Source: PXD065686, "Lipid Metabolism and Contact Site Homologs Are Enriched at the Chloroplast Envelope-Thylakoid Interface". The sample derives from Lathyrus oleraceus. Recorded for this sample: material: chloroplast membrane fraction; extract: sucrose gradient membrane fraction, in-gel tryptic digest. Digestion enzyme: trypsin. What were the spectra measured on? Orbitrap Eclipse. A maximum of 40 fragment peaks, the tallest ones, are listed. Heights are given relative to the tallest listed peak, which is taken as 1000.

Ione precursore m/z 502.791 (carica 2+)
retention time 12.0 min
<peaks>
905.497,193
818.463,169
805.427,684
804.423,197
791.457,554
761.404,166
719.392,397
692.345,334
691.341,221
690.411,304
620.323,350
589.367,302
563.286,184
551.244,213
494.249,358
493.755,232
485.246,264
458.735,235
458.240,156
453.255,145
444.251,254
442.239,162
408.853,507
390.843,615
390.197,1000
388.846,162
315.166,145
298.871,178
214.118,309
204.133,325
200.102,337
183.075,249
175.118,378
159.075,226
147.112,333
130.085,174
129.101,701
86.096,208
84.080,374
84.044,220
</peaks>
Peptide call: VNTTGGLSKK
Assignment confidence: high
Molecular formula: C42H77N13O15 | Calculated mass: 1003.5662 Da | Matched intensity: 32%
Interpreted peaks: imm. K-17 (84.080), imm. L/I (86.096), y1-18 (129.101), y1-17 (130.085), y1 (147.112), b2 (214.118), b3 (315.166), y9-18^2 (444.251), y9^2 (453.255), y6 (589.367), y7 (690.411), y8 (791.457), y9 (905.497)